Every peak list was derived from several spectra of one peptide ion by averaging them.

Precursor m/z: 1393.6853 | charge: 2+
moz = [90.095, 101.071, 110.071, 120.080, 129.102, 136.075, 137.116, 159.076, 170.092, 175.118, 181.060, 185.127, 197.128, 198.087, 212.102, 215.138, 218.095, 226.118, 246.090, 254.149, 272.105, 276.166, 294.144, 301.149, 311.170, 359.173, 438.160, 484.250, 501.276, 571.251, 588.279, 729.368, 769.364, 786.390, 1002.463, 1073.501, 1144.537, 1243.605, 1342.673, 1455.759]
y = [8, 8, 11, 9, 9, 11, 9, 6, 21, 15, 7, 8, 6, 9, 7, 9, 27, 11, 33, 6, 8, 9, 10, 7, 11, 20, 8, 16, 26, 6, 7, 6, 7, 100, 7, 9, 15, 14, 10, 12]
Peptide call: NMITGAAQM[Carbamidomethyl]DGAILVVAATDGPMPQTR, probability 90%; NMITGAAQMD[Carbamidomethyl]GAILVVAATDGPMPQTR, probability 10%
The fragments leave the site open.
Modified residues: carbamidomethylation on M9; Chemical formula: C116H196N34O39S3; Theoretical neutral mass: 2785.3561 Da; Backbone bonds with an ion: 14 of 26
Ions assigned (top candidate):
imm. Q 101.07
internal-TG 159.08
y1 175.12
internal-AI 185.13
internal-IT-H2O 197.13
internal-IT 215.14
a2 218.10
internal-PQ 226.12
b2 246.09
y2 276.17
internal-TGAA 301.15
b3 359.17
y4-NH3 484.25
y4 501.28
b6-NH3 571.25
b6 588.28
y6 729.37
b8-H2O 769.36
y7 786.39
y9 1002.46
y10 1073.50
y11 1144.54
y12 1243.61
y13 1342.67
y14 1455.76

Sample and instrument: The sample was taken from Escherichia coli. The spectra were recorded with HCD fragmentation.